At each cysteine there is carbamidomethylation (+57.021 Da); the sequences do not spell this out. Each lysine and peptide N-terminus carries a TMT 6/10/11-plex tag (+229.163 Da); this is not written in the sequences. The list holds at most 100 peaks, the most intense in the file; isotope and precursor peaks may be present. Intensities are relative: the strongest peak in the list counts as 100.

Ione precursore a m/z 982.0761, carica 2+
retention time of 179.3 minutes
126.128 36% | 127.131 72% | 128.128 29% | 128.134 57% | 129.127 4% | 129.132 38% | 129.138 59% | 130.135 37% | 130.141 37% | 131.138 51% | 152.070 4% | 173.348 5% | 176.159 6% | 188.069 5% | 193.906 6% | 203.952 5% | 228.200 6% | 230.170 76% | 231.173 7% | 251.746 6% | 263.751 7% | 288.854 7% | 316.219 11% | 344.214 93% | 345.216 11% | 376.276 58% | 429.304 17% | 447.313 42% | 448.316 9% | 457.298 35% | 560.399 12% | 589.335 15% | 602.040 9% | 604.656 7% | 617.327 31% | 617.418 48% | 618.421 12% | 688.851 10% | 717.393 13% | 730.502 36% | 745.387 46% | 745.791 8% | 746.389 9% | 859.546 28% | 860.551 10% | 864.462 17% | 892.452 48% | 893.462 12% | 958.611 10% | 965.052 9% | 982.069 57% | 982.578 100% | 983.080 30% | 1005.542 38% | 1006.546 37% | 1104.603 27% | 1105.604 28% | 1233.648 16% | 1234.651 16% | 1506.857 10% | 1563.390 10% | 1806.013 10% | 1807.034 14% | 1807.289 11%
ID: NICQFLVEIGLAK
Chance of being right: 0.99
Monoisotopic mass: 1962.1378 Da
Precursor error: -0.1 ppm
Explained intensity: 80%
Bonds covered: 12 of 12
Organism: Homo sapiens
Precursor neutral mass: 1962.138 Da
Assignments: 376.276 is y1 | 447.313 is y2 | 560.399 is y3 | 617.418 is y4 | 730.502 is y5 | 859.546 is y6 | 958.611 is y7 | 1506.857 is y11 | 344.214 is b1 | 457.298 is b2 | 617.327 is b3 | 745.387 is b4 | 892.452 is b5 | 1005.542 is b6 | 1104.603 is b7 | 1233.648 is b8 | 316.219 is a1 | 429.304 is a2 | 589.335 is a3 | 717.393 is a4 | 864.462 is a5 | 230.170 is tag ion | 126.128 is reporter ion | 127.131 is reporter ion | 128.128 is reporter ion | 128.134 is reporter ion | 129.127 is reporter ion | 129.132 is reporter ion | 129.138 is reporter ion | 130.135 is reporter ion | 130.141 is reporter ion | 131.138 is reporter ion | 231.173 is tag ion isotope | 345.216 is b1 isotope | 448.316 is y2 isotope | 618.421 is y4 isotope | 746.389 is b4 isotope | 860.551 is y6 isotope | 893.462 is b5 isotope | 1006.546 is b6 isotope | 1105.604 is b7 isotope | 1234.651 is b8 isotope

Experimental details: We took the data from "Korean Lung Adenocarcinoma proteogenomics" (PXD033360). The sample was sourced from Homo sapiens. Conditions of this sample: material: lung tissue; clinical group: never-smoker lung adenocarcinoma without EGFR or ALK alteration; extract: tryptic peptides, high-pH reversed-phase fraction, global proteome; fraction: 6. Protein digestion was performed with trypsin. Acquisition: HCD on Q Exactive.